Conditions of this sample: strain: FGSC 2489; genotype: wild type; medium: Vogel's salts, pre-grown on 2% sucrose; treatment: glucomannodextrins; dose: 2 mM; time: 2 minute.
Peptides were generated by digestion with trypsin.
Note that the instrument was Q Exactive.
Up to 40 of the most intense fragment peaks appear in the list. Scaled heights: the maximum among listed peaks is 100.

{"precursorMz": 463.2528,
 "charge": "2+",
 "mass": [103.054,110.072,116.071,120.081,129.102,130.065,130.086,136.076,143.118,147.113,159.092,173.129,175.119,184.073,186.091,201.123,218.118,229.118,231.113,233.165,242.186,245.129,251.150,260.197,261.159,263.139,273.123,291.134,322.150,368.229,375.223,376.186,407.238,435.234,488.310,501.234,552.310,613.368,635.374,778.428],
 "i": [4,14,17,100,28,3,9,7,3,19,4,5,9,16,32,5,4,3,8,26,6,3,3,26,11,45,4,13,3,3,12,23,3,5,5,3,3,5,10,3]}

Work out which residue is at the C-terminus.
Lysine, i.e. K.

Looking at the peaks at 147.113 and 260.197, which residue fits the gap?
The two peaks differ by 113.084; this matches leucine or isoleucine (L/I), residue mass 113.084.

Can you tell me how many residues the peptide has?
Residues: 7.

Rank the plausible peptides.
FE[Methyl]FIDLK
ID confidence: 0.90

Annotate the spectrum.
{"y1 +K": 147.113, "y2 +L": 260.197, "y3 +D": 375.223, "y4 +I": 488.310, "y5 +F": 635.374, "y6 +E[Methyl]": 778.428, "b2 +FE[Methyl]": 291.134, "y1-H2O": 129.102, "y1-NH3": 130.086, "y2-H2O": 242.186, "b2-H2O": 273.123, "a2": 263.139, "internal ID-CO": 201.123, "internal ID": 229.118, "internal FI-CO": 233.165, "internal FI": 261.159, "internal FID": 376.186, "imm. F": 120.081}

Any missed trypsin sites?
No, none.

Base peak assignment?
The signal at m/z 120.081 is annotated imm. F: the immonium ion of phenylalanine.

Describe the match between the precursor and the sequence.
With a calculated m/z of 463.2551, the error comes to -5.0 ppm.